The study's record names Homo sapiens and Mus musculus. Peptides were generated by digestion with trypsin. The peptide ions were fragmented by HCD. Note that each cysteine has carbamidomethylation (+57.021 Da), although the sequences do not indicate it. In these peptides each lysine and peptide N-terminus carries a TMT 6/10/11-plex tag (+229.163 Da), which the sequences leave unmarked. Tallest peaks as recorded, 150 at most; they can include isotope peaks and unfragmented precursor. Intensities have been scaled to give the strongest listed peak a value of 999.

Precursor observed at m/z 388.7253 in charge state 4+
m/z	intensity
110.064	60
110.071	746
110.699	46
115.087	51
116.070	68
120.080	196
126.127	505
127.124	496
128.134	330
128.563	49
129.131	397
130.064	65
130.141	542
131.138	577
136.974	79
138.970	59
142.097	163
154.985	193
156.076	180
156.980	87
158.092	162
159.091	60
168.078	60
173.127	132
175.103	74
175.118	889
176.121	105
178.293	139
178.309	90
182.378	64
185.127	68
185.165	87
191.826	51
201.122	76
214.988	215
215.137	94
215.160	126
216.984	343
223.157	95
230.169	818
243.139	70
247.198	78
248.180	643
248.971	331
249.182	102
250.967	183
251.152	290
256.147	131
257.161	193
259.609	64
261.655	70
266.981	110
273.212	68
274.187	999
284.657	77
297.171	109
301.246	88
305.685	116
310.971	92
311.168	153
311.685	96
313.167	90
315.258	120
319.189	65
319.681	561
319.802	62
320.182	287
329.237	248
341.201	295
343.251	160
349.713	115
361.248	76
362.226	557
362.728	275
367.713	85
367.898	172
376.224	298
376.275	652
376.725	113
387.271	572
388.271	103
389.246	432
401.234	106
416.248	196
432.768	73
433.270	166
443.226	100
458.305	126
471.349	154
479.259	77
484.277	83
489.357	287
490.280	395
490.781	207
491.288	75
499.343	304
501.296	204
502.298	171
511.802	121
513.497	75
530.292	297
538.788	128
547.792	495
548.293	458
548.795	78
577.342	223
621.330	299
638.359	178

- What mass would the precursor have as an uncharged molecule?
  Neutral mass = 4 × (m/z − 1.00728) = 1550.872 Da.

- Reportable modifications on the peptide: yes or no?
  No modification to report.

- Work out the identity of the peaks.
  175.118	y1 +R
274.187	y2 +V
458.305	y4 +AL
501.296	b2 +RD
251.152	b2 2+
638.359	b3 +H
319.681	b3 2+
376.224	b4 2+ +I
432.768	b5 2+ +I
490.280	b6 2+ +D
547.792	b7 2+ +D
158.092	y1-NH3
257.161	y2-NH3
484.277	b2-NH3
621.330	b3-NH3
311.168	b3-NH3 2+
367.713	b4-NH3 2+
538.788	b7-H2O 2+
479.259	DHII internal
110.071	H immonium
230.169	tag ion
126.127	tag reporter
127.124	tag reporter
128.134	tag reporter
129.131	tag reporter
130.141	tag reporter
131.138	tag reporter
176.121	y1 isotope
320.182	b3 2+ isotope
376.725	b4 2+ isotope
490.781	b6 2+ isotope
548.293	b7 2+ isotope
548.795	b7 2+ 2nd isotope

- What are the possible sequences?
  RDHIIDDALVR
Confidence: firm, 99%
Other possibilities: none

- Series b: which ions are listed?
  b2, b3, b4, b5, b6 and b7.

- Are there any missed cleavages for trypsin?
  Missed sites: 1, after R1.

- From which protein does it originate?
  Ubiquitin-protein ligase E3A (UBE3A, Q05086, Homo sapiens), residues 529 to 539; the same sequence is also encoded elsewhere (other genes: 1).